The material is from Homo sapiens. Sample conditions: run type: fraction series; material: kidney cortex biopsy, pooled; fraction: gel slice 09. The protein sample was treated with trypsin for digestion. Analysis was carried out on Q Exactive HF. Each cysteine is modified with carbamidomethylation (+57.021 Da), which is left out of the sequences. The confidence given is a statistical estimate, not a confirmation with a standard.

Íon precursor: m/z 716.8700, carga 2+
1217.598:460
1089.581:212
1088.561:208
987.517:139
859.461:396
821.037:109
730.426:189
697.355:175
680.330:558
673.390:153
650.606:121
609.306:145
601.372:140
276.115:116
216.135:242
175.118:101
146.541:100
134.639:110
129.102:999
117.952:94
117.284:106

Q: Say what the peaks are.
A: y1 +R at 175.118 | y5 at 601.372 | y6 +E at 730.426 | y7 +E at 859.461 | y8 +Q at 987.517 | y9 +T at 1088.561 | y10 +E at 1217.598 | y10 2+ at 609.306 | b2 +SK at 216.135

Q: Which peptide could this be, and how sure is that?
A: SKETQEELNKAR - very high, 99%

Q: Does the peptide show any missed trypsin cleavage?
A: Yes, 2: after K2 and K10.

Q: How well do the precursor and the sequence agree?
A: Against the calculated m/z of 716.8732, the error is -4.4 ppm.